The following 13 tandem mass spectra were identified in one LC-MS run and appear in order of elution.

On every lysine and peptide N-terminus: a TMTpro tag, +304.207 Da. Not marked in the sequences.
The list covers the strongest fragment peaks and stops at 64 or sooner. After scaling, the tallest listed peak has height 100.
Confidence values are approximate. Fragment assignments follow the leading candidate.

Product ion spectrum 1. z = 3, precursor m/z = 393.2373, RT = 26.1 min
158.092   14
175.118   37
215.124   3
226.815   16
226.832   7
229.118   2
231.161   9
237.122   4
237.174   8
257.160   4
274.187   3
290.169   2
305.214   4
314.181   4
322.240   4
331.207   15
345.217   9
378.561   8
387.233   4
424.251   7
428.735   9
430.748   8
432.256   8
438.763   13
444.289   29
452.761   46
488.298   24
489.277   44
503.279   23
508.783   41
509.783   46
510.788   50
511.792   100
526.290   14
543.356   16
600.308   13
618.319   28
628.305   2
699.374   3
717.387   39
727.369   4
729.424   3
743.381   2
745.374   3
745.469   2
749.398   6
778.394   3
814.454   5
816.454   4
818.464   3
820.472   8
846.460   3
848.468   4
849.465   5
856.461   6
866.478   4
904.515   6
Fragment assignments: y1 +R (175.118), y2 +V (274.187), y3 +G (331.207), y4 +T (432.256), y5 +G (489.277), y6 +E (618.319), y7 +V (717.387), b1++ +R (231.161), b3++ +VE (345.217), b5++ +GT (424.251), b6 +G (904.515), b6++ (452.761), y1-NH3 (158.092), y2-NH3 (257.160), y3-NH3 (314.181), y6-H2O (600.308), y7-H2O (699.374), b2-NH3 (543.356), b4-NH3 (729.424), p-H2O+++ (387.233), cleaved tag (305.214)
Candidate peptides:
* RVEGTGVR: very strong, 99%
Backbone bonds with an ion: 7 of 7
Order not fixed by the main ion series: none

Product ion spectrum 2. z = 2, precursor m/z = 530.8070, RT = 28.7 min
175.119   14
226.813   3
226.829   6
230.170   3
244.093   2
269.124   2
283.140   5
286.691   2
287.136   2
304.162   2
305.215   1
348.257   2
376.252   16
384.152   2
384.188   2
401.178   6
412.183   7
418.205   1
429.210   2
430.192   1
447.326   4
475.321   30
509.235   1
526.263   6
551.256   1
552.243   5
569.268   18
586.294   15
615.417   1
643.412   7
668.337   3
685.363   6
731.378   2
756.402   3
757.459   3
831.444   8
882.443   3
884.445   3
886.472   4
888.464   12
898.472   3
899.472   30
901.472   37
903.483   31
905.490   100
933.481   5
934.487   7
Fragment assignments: y1 +R (175.119), y2 +E (304.162), y3 +N (418.205), y5 +PA (586.294), y6 +V (685.363), b1 +A (376.252), b2 +V (475.321), b4 +PA (643.412), b5 +N (757.459), y2-NH3 (287.136), y3-NH3 (401.178), y5-NH3 (569.268), y6-NH3 (668.337), a1 (348.257), a2 (447.326), a4 (615.417), internal PAN (283.140), internal PANE (412.183), cleaved tag (305.215)
Candidate peptides:
* AVPANER: very strong, 99%
Backbone bonds with an ion: 5 of 6
Order not fixed by the main ion series: P3-A4

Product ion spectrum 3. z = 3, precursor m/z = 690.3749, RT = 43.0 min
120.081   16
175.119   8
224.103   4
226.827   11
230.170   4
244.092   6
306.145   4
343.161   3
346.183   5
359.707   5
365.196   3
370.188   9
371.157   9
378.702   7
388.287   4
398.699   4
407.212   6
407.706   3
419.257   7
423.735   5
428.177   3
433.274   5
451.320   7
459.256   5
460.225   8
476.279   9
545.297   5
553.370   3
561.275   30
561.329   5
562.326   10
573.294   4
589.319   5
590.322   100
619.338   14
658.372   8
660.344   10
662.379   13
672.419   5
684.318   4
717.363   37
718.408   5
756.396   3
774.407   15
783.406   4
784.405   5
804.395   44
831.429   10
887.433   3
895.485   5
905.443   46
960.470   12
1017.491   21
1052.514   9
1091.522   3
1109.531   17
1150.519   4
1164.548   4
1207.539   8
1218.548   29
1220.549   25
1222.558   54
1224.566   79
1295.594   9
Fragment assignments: y1 +K (451.320), y5 (895.485), y12++ (783.406), b1 +Q (433.274), b3 +AD (619.338), b4 +V (718.408), y3-NH3 (662.379), y12-H2O++ (774.407)
Candidate peptides:
* QADVQASAVSENNK: strong, 90%
Backbone bonds with an ion: 6 of 13
Order not fixed by the main ion series: Q5-V9, S10-N13
Probable co-eluting peptide: NGNPSGEGFTSGVTNNGR (3+, m/z 690.34): y1 (175.119), y3 (346.183), y4 (460.225), b2 (476.279), y5 (561.275), b3 (590.322), y6 (660.344), y7 (717.363), y8 (804.395), b6 (831.429), y9 (905.443), b7 (960.470), b8 (1017.491), y10 (1052.514), y11 (1109.531), y13 (1295.594)

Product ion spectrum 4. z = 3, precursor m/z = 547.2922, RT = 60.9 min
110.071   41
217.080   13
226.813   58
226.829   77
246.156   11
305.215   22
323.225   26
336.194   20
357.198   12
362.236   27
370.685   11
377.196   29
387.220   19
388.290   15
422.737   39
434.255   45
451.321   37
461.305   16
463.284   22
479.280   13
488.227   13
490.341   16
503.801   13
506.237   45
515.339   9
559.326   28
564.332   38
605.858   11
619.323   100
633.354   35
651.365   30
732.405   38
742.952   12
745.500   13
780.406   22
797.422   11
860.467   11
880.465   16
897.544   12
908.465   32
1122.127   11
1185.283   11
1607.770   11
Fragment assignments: y2 +AR (246.156), y3 +M (377.196), y4 +E (506.237), y5 +I (619.323), y6 +I (732.405), y7 +Q (860.467), b1 +G (362.236), b2 +T (463.284), b3 +T (564.332), b4 +S (651.365), b5 +E (780.406), b6 +Q (908.465), y4-H2O (488.227), b4-H2O (633.354), a6 (880.465), internal SE (217.080), cleaved tag (305.215)
Candidate peptides:
* GTTSEQIIEMAR: very strong, 99%
Backbone bonds with an ion: 10 of 11
Order not fixed by the main ion series: A11-R12

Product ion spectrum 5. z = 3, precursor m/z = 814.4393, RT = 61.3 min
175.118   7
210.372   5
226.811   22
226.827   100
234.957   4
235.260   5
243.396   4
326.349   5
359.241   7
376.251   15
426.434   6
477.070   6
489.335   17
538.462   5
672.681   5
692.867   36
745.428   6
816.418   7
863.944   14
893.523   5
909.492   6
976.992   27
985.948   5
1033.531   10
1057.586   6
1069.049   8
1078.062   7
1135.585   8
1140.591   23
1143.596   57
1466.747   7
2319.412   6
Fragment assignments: y1 +R (175.118), y3 +AI (359.241), y7 (816.418), y12++ (692.867), y16++ (863.944), y18++ +PE (976.992), y19++ +I (1033.531), b1 +A (376.251), b2 +I (489.335), b8 (1057.586), b18-NH3++ (1069.049)
Candidate peptides:
* AIPEGAVDNGQLRDVNEAIR: strong, 90%
Backbone bonds with an ion: 7 of 19
Order not fixed by the main ion series: P3-E4, G5-D8, N9-R13, D14-E17, A18-I19

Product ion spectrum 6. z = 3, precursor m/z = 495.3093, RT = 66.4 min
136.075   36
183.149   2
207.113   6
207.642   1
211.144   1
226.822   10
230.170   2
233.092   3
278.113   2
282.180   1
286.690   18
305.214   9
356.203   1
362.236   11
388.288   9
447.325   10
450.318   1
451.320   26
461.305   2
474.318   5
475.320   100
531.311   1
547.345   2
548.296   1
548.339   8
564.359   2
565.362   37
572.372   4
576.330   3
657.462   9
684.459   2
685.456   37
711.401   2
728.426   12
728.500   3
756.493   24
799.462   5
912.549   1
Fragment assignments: y1 +K (451.320), y2 +N (565.362), y3 +Y (728.426), y4 +A (799.462), y5 +L (912.549), b1 +G (362.236), b2 +L (475.320), b3 +P (572.372), b4 +L (685.456), b5 +A (756.493), y2-NH3 (548.339), y3-NH3 (711.401), y3-NH3++ (356.203), a2 (447.325), a4 (657.462), a5 (728.500), internal LP-CO (183.149), internal LP (211.144), internal YN (278.113), internal PLA (282.180), Y immonium (136.075), cleaved tag (305.214)
Candidate peptides:
* GLPLAYNK: very strong, 99%
Backbone bonds with an ion: 7 of 7
Order not fixed by the main ion series: none

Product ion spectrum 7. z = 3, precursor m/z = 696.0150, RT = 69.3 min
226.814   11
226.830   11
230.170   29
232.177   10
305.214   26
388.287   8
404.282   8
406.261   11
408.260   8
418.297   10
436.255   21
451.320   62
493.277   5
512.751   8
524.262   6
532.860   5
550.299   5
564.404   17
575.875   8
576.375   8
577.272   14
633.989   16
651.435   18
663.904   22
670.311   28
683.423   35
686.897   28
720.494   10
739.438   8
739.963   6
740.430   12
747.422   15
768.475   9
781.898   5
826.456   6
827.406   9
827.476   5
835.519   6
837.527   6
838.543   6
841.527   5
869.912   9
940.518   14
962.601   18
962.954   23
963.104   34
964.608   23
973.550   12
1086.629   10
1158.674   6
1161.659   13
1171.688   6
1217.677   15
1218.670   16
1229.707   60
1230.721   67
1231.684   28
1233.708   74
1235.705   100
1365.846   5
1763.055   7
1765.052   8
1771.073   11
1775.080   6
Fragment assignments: y3 +YRW (524.262), y7++ (512.751), y8++ +E (577.272), y9++ +W (670.311), b4 (747.422), b10++ (781.898), a1 (406.261), cleaved tag (305.214)
Candidate peptides:
* EVVDWETRNEYRW: strong, 90%
Backbone bonds with an ion: 4 of 12
Order not fixed by the main ion series: E1-D4, T7-E10, Y11-W13

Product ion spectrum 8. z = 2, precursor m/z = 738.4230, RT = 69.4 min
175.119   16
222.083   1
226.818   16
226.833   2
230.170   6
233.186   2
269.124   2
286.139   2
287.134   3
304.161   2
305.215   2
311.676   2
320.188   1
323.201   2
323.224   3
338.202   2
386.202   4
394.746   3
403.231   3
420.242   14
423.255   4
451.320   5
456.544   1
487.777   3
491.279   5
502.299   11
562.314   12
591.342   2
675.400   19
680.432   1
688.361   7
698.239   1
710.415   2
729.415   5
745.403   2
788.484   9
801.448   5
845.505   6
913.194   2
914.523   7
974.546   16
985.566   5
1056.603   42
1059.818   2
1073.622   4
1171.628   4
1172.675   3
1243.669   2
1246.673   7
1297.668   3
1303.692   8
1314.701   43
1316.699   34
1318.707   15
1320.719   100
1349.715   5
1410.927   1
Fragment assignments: y1 +R (175.119), y2 +E (304.161), y3 +V (403.231), y4 +V (502.299), y6 +GE (688.361), y7 +I (801.448), y8 +L (914.523), y9 +A (985.566), y10 +A (1056.603), b1 +D (420.242), b2 +A (491.279), b3 +A (562.314), b4 +L (675.400), b5 +I (788.484), b6 +G (845.505), b7 +E (974.546), b8 +V (1073.622), b9 +V (1172.675), y2-NH3 (287.134), y3-NH3 (386.202), p-H2O++ (729.415), internal GEV (286.139), cleaved tag (305.215)
Candidate peptides:
* DAALIGEVVER: very strong, 99%
Backbone bonds with an ion: 10 of 10
Order not fixed by the main ion series: none

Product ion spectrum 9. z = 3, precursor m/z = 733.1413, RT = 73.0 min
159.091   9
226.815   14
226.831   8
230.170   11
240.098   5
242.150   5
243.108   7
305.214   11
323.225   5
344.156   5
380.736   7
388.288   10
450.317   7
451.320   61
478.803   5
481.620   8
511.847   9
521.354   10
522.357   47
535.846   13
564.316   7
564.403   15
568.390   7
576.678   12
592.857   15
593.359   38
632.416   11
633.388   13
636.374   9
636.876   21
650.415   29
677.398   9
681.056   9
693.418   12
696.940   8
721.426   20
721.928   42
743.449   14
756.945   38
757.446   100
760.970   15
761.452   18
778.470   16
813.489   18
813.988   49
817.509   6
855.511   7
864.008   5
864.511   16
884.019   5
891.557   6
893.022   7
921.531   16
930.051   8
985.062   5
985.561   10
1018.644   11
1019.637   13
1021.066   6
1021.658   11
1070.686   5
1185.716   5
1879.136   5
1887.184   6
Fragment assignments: y1 +K (451.320), y2 +L (564.403), b4++ (511.847), b5++ +L (568.390), b6++ +Q (632.416), b7++ +E (696.940), b8++ +Q (760.970), b9++ +L (817.509), cleaved tag (305.214)
Candidate peptides:
* AKLTLQEQLLK: strong, 90%
Backbone bonds with an ion: 7 of 10
Order not fixed by the main ion series: A1-T4

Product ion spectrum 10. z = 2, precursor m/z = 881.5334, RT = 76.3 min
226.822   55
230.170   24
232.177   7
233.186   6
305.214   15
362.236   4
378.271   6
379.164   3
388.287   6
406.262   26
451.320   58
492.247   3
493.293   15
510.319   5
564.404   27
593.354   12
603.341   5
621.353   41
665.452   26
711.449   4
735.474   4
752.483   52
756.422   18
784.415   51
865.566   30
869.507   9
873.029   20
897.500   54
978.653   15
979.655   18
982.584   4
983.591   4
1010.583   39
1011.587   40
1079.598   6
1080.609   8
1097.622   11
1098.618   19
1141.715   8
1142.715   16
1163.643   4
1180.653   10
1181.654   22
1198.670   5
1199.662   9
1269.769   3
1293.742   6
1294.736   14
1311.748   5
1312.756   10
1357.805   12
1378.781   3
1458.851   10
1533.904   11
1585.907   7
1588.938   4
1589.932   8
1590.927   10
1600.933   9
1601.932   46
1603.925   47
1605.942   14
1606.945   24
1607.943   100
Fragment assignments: y1 +K (451.320), y2 +L (564.404), y3 +T (665.452), y4 +S (752.483), y5 +L (865.566), y6 +L (978.653), y7 +Y (1141.715), y8 +Q (1269.769), b1 +T (406.262), b2 +S (493.293), b3 +Q (621.353), b4 +Y (784.415), b5 +L (897.500), b6 +L (1010.583), b7 +S (1097.622), b8 +T (1198.670), b9 +L (1311.748), b3-H2O (603.341), b7-H2O (1079.598), b8-H2O (1180.653), b9-H2O (1293.742), a1 (378.271), a3 (593.354), a4 (756.422), a5 (869.507), a6 (982.584), p-NH3++ (873.029), internal SQY (379.164), internal SQYL (492.247), cleaved tag (305.214), y6 isotope (979.655), a6 isotope (983.591), b6 isotope (1011.587), b7-H2O isotope (1080.609)
Candidate peptides:
* TSQYLLSTLK: very strong, 99%
Backbone bonds with an ion: 9 of 9
Order not fixed by the main ion series: none

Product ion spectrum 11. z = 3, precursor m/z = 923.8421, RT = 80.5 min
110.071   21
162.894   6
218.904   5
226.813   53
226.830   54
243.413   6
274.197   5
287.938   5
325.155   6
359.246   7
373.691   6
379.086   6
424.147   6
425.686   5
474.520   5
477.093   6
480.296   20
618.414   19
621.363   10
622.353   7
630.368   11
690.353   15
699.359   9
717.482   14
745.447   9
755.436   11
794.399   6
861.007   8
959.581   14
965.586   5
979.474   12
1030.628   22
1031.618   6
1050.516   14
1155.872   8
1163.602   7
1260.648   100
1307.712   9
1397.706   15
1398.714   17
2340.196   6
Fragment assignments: y7 (794.399), y9 +GQ (979.474), y10 +A (1050.516), y11 +I (1163.602), y12 +P (1260.648), y13 +H (1397.706), y13++ (699.359), b3 +TVL (618.414), b4 +V (717.482), b7 +GNA (959.581), b8 +A (1030.628), b12++ (755.436), H immonium (110.071), y13 isotope (1398.714)
Candidate peptides:
* TVLVGNAAQTLHPIAGQGFNLGMR: strong, 90%
Backbone bonds with an ion: 10 of 23
Order not fixed by the main ion series: T1-L3, G5-A7, Q9-L11, G16-Q17, G18-R24

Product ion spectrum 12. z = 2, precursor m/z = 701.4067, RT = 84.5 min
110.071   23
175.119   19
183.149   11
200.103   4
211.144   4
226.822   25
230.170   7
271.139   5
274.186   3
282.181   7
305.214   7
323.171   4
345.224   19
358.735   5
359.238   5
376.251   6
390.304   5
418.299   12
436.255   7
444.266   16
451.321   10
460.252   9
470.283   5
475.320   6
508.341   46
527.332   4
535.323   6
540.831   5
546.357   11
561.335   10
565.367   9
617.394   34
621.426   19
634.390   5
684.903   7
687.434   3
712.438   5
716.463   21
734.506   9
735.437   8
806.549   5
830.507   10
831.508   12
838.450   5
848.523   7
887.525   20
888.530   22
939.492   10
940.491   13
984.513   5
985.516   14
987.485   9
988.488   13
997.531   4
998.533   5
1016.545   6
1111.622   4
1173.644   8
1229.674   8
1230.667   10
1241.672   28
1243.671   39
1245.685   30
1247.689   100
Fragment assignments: y1 +R (175.119), y2 +V (274.186), y5 +SSL (561.335), y8 +FFE (984.513), b1 +L (418.299), b2 +F (565.367), b3 +F (712.438), b6-H2O (997.531), a1 (390.304), cleaved tag (305.214)
Candidate peptides:
* LFFESSLVR: strong, 90%
Backbone bonds with an ion: 6 of 8
Order not fixed by the main ion series: S5-L7
Probable co-eluting peptide: AVAAVNGPIAQALIGK (3+, m/z 701.10): y1 (451.321), b2 (475.320), y2 (508.341), b3 (546.357), b4 (617.394), y3 (621.426), b5 (716.463), y4 (734.506), b6 (830.507), b7 (887.525)

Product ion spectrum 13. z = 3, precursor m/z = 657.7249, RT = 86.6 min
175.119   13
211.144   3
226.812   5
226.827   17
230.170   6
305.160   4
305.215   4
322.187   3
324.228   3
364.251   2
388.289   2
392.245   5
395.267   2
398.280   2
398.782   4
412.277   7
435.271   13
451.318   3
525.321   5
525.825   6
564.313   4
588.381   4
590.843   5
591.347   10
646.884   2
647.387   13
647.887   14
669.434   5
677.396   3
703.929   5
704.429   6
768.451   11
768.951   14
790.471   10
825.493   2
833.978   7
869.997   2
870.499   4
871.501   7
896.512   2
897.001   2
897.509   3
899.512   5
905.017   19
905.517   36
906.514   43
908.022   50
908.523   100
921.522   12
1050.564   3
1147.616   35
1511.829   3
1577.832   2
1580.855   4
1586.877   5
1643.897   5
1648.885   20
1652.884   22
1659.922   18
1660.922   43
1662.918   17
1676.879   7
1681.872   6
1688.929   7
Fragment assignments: y1 +R (175.119), y2 +F (322.187), y3 +L (435.271), y4 +E (564.313), y5 +I (677.396), y7 +ML (921.522), y8 +E (1050.564), y9 +P (1147.616), b1 +S (392.245), b4++ +KPE (525.825), b5++ +M (591.347), b6++ +L (647.887), b7++ +I (704.429), b8++ +E (768.951), b9++ +L (825.493), y2-NH3 (305.160), a1 (364.251), cleaved tag (305.215)
Candidate peptides:
* SKPEMLIELFR: very strong, 99%
Backbone bonds with an ion: 10 of 10
Order not fixed by the main ion series: none

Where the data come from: The proteins underwent trypsin digestion. The instrument used was Orbitrap Fusion Lumos.